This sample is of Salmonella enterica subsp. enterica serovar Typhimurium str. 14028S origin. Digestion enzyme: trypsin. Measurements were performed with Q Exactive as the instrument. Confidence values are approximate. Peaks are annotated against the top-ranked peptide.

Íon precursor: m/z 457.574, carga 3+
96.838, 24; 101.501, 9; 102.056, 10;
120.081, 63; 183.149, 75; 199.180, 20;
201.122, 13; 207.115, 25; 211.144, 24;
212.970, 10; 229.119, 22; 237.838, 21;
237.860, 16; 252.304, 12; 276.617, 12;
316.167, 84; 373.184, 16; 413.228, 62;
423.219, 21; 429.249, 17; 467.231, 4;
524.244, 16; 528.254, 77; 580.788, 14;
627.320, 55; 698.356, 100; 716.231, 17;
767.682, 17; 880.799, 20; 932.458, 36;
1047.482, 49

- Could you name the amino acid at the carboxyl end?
  R, that is, arginine.

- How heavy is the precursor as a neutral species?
  Subtract 1.00728 from the m/z and multiply the result by 3: 1369.700 Da.

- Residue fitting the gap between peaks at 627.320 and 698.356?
  Here the gap is 71.036, a match for alanine (A) with its residue mass of 71.037.

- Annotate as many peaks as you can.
  y3 413.23 | y3++ 207.12 | y4 528.25 | y5 627.32 | y6 698.36 | y7++ 423.22 | y8 932.46 | y9 1047.48 | y9++ 524.24 | y10++ 580.79 | b2 211.14 | a2 183.15 | internal-LD-CO 201.12 | internal-LD 229.12 | Imm-F 120.08

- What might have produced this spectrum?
    PLLDSFAVDHTR (99%)

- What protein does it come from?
  S-ribosylhomocysteine lyase (luxS, Q9L4T0, Salmonella typhimurium), residues 2 to 13 (not unique: other genes encoding it, 3).

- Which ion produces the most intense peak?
  At m/z 698.356: y6, corresponding to the last 6 residues (AVDHTR), charge 1+.